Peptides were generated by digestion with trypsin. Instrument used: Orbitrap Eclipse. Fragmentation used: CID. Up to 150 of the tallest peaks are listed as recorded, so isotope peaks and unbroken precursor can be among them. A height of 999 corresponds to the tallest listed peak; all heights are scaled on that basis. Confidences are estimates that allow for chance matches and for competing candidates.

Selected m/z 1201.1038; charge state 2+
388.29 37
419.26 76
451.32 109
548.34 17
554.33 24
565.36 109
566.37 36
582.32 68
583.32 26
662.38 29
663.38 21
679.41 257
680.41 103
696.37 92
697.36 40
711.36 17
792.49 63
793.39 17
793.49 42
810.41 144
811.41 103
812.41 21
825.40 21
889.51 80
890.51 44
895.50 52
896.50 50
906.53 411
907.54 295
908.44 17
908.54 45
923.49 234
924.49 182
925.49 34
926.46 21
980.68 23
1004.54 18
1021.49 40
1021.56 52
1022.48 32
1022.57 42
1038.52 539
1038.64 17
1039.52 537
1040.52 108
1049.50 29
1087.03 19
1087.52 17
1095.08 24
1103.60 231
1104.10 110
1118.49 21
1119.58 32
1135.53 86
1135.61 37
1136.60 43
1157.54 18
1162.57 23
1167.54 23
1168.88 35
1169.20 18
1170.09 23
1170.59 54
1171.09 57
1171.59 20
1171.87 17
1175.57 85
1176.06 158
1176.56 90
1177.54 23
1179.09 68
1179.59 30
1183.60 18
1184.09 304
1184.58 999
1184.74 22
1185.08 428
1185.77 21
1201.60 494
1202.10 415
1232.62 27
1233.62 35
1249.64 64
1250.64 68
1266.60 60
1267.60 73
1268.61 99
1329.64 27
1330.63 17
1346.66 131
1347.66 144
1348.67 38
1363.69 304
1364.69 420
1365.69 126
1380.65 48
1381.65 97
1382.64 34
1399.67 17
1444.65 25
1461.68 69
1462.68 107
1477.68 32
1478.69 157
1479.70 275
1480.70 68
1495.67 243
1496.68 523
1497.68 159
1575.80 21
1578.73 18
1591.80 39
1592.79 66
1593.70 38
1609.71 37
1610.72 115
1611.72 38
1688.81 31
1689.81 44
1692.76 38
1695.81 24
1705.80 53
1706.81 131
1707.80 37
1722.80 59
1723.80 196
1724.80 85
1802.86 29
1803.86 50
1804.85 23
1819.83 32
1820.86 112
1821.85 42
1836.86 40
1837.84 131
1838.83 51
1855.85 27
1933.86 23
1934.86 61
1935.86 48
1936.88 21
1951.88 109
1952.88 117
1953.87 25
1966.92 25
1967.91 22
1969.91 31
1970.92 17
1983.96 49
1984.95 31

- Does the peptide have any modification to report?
  Yes, record a TMTpro tag on the N-terminus and a TMTpro tag on K15.

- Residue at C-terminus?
  The residue is lysine (K).

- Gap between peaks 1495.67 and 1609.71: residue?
  The interval measures 114.04 and matches asparagine (N), residue mass 114.04.

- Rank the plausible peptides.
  {"[+304.2071]-NYNNIDNNNDNINNK[+304.2071]": "99%"}

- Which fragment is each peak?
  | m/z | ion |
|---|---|
| 419.26 | b1 |
| 451.32 | y1 |
| 548.34 | y2-NH3 |
| 554.33 | a2 |
| 565.36 | y2 |
| 566.37 | y2 isotope |
| 582.32 | b2 |
| 583.32 | b2 isotope |
| 662.38 | y3-NH3 |
| 663.38 | y3-NH3 isotope |
| 679.41 | y3 |
| 680.41 | y3 isotope |
| 696.37 | b3 |
| 697.36 | b3 isotope |
| 792.49 | y4 |
| 793.49 | y4 isotope |
| 810.41 | b4 |
| 811.41 | b4 isotope |
| 812.41 | b4 2nd isotope |
| 889.51 | y5-NH3 |
| 890.51 | y5-NH3 isotope |
| 895.50 | a5 |
| 896.50 | a5 isotope |
| 906.53 | y5 |
| 907.54 | y5 isotope |
| 908.54 | y5 2nd isotope |
| 923.49 | b5 |
| 924.49 | b5 isotope |
| 925.49 | b5 2nd isotope |
| 1004.54 | y6-NH3 |
| 1021.49 | b6-NH3 |
| 1021.56 | y6 |
| 1022.48 | b6-NH3 isotope |
| 1022.57 | y6 isotope |
| 1038.52 | b6 |
| 1039.52 | b6 isotope |
| 1040.52 | b6 2nd isotope |
| 1135.53 | b7-NH3 |
| 1135.61 | y7 |
| 1232.62 | y8-NH3 |
| 1233.62 | y8-NH3 isotope |
| 1249.64 | y8 |
| 1250.64 | y8 isotope |
| 1266.60 | b8 |
| 1267.60 | b8 isotope |
| 1268.61 | b8 2nd isotope |
| 1346.66 | y9-NH3 |
| 1347.66 | y9-NH3 isotope |
| 1348.67 | y9-NH3 2nd isotope |
| 1363.69 | y9 |
| 1364.69 | y9 isotope |
| 1365.69 | y9 2nd isotope |
| 1380.65 | b9 |
| 1461.68 | y10-NH3 |
| 1462.68 | y10-NH3 isotope |
| 1495.67 | b10 |
| 1591.80 | y11 |
| 1609.71 | b11 |
| 1688.81 | y12-NH3 |
| 1689.81 | y12-NH3 isotope |
| 1722.80 | b12 |
| 1802.86 | y13-NH3 |
| 1803.86 | y13-NH3 isotope |
| 1804.85 | y13-NH3 2nd isotope |
| 1819.83 | b13-NH3 |
| 1836.86 | b13 |
| 1933.86 | b14-NH3 |

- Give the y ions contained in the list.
  y1, y2, y3, y4, y5, y6, y7, y8, y9 and y11.

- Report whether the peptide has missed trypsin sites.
  The peptide contains none.

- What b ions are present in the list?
  b1, b2, b3, b4, b5, b6, b8, b9, b10, b11, b12 and b13.